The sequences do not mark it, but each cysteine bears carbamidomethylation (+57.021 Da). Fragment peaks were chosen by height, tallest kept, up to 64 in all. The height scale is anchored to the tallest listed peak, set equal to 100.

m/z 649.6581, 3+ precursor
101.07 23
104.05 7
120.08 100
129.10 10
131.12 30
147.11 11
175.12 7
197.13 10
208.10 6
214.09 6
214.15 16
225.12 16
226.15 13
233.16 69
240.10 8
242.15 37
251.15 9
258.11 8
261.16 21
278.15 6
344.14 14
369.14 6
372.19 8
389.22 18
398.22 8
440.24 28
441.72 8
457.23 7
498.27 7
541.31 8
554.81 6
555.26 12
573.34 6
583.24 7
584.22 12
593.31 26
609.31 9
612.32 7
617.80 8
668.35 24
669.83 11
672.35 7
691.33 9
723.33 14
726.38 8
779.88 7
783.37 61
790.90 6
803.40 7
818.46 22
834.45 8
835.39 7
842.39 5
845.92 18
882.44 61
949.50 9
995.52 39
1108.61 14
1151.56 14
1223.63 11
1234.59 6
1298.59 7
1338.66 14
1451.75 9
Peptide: FLQLFM[+15.9949]SDMPKPAFMK
Reliability: confident
Molecular formula: C91H139N19O22S3
Calculated monoisotopic mass: 1945.9504 Da
Source protein: 5'-AMP-activated protein kinase subunit gamma-2 (PRKAG2, Q9UGJ0)
Protein's organism: Homo sapiens
Measured neutral mass: 1945.952 Da
Peak assignments: 147.11: y1; 278.15: y2; 593.31: y5; 818.46: y7; 949.50: y8; 1151.56: y10; 1298.59: y11; 723.33: y12++; 779.88: y13++; 261.16: b2; 389.22: b3; 129.10: y1-H2O; 1234.59: y11-CH4SO; 691.33: y12-CH4SO++; 835.39: y14-NH3++; 372.19: b3-NH3; 233.16: a2; 541.31: int PKPAF; 672.35: int PKPAFM; 101.07: imm. Q; 104.05: imm. M; 120.08: imm. F

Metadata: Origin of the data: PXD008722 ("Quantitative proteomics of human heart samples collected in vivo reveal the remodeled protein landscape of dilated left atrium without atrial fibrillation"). In terms of species, the sample is from Homo sapiens. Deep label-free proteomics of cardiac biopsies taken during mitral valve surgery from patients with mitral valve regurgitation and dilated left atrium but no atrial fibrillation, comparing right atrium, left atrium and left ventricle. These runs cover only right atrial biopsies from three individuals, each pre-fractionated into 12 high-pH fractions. The sample was digested using trypsin. The peptide ions were fragmented by HCD; the mass spectrometer was Q Exactive.